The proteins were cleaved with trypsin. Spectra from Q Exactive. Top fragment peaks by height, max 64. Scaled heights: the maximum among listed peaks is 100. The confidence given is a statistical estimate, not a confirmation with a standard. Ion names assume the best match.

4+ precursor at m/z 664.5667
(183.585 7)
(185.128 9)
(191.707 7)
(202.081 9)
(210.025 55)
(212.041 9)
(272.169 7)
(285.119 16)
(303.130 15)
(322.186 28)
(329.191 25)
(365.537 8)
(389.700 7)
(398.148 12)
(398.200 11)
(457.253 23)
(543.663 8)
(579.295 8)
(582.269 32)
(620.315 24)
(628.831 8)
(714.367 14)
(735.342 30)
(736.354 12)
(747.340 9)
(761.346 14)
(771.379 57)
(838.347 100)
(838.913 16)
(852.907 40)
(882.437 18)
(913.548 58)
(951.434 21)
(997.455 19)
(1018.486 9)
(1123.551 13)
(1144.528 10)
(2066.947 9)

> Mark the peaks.
272.169 y2 +PR | 329.191 y3 +G | 457.253 y4 +Q | 620.315 y5 +Y | 735.342 y6 +D | 838.347 y7 +C | 951.434 y8 +L | 185.128 b2 +LA | 322.186 b3 +H | 582.269 b5 +ME | 389.700 b7++ +PV | 714.367 b14++ | 771.379 b15++ +N | 852.907 b16++ +Y | 1018.486 b19++ +LCD | 398.148 internal-HME

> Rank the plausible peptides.
LAHMEPVVAAHVGDNYLCDYQGPR (prob. 0.99)

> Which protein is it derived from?
Haloacid dehalogenase-like hydrolase domain-containing protein 3 (HDHD3, Q9BSH5, Homo sapiens), residues 179 to 202.

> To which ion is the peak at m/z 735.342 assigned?
m/z 735.342 is identified as y6, representing the last 6 residues (DYQGPR), charge 1+.

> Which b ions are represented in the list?
b2, b3, b5, b7, b14, b15, b16 and b19.